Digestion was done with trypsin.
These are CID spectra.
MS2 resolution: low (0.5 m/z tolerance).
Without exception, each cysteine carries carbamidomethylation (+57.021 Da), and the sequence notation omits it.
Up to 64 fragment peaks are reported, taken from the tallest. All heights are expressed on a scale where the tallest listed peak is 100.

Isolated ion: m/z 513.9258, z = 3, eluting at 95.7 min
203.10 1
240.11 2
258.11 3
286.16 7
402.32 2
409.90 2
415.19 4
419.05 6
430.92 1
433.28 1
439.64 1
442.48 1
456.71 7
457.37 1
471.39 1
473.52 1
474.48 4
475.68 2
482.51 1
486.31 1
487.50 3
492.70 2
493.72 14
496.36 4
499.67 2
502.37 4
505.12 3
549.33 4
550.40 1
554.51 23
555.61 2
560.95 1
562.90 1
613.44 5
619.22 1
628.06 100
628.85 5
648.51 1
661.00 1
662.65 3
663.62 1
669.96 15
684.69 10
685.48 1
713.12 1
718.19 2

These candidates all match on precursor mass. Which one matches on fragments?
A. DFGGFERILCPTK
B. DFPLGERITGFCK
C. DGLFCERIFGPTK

C - DGLFCERIFGPTK.

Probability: 99%
Annotated peaks:
a3	258.11
b3	286.16
b4-H2O	415.19
y8++	474.48
b8++	496.36
y5	549.33
y5 isotope	550.40
y9++	554.51
y10++	628.06
y11++	684.69